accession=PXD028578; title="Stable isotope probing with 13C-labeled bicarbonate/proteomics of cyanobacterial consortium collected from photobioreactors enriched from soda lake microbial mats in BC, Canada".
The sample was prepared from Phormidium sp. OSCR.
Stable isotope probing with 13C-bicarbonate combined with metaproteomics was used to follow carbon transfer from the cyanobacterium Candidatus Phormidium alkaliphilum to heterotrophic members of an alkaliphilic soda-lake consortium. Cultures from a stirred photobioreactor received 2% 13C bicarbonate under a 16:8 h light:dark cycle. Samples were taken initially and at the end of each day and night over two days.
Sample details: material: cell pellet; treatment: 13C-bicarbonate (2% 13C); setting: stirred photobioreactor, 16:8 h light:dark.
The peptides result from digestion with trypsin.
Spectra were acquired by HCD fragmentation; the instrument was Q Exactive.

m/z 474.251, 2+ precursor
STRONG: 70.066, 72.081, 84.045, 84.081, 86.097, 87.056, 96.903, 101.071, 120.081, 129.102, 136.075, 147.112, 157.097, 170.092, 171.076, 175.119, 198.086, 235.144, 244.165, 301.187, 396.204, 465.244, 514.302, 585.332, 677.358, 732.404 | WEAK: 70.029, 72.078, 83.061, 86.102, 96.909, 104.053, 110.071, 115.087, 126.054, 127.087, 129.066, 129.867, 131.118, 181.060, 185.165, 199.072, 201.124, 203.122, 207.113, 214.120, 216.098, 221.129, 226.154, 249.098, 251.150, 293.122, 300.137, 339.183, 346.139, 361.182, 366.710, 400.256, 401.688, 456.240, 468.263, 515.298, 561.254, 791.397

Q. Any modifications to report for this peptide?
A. Negative.

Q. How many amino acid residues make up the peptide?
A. Peptide length = 9 residues.

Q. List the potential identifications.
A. QSFANVGPK
Certainty: firm, 99%
Other candidates: n/a

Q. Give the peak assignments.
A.
mz,ion
70.07,Imm-P
72.08,Imm-V
84.05,Imm-Q-NH3
84.08,Imm-K-NH3
87.06,Imm-N
101.07,a1
120.08,Imm-F
129.10,y1-H2O
147.11,y1
157.10,int(VG)
198.09,b2-H2O
199.07,b2-NH3
214.12,int(NV)
216.10,b2
226.15,y2-H2O
244.17,y2
301.19,y3
346.14,b3-NH3
366.71,y7^2
400.26,y4
465.24,precursor-H2O^2
514.30,y5
585.33,y6
732.40,y7

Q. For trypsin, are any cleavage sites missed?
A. Count: 0.